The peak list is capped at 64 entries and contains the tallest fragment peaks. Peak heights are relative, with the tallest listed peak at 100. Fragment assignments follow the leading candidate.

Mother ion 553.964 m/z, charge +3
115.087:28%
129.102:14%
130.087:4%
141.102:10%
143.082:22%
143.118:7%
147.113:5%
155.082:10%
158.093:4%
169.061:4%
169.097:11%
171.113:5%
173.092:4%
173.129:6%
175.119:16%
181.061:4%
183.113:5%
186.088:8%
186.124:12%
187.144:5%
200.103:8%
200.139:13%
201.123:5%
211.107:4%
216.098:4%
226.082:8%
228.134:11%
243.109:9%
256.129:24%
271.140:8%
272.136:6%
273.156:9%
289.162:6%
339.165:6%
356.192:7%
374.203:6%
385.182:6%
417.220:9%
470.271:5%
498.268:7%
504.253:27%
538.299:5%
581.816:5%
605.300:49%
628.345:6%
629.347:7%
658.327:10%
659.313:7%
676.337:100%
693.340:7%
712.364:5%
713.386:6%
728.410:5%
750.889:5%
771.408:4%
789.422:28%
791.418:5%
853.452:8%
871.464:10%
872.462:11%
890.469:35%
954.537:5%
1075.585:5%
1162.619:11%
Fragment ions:
- y1+, 175.119
- y2+, 289.162
- y3+, 417.220
- y4+, 504.253
- y5+, 605.300
- y6+, 676.337
- y7+, 789.422
- y8+, 890.469
- y9+, 1075.585
- y9++, 538.299
- y10+, 1162.619
- y10++, 581.816
- b2+, 143.082
- b3+, 271.140
- b4+, 385.182
- b5+, 498.268
- b8+, 871.464
- y1-NH3+, 158.093
- y2-NH3+, 272.136
- y6-H2O+, 658.327
- y6-NH3+, 659.313
- y7-H2O+, 771.408
- y8-H2O+, 872.462
- y11-H2O++, 629.347
- y13-NH3++, 750.889
- b8-H2O+, 853.452
- a2+, 115.087
- a5+, 470.271
- internal AT-H2O, 155.082
- internal AT, 173.092
- internal IS-CO, 173.129
- internal IS-H2O, 183.113
- internal AQ, 200.103
- internal NI-CO, 200.139
- internal IS, 201.123
- internal SQ, 216.098
- internal NI, 228.134
- internal QN, 243.109
- internal SK(cam), 273.156
- internal QNI, 356.192
- internal SK(cam)T, 374.203
Proposed peptide: AAQNISK(cam)TIATSQNR
Reliability: 75%
Alternatives: another sequence or form, probability 25%
Precursor neutral mass: 1658.870 Da

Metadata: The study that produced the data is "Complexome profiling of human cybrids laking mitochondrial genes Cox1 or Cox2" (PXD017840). The sample was prepared from Homo sapiens. Sample conditions: run type: fraction series; strain: 143B osteosarcoma-derived cybrid; genotype: lacking mitochondrial MT-CO1 (Cox1); extract: blue-native gel slice, in-gel tryptic digest; fraction: 37. The protease used was trypsin. Data were collected with HCD fragmentation on Q Exactive.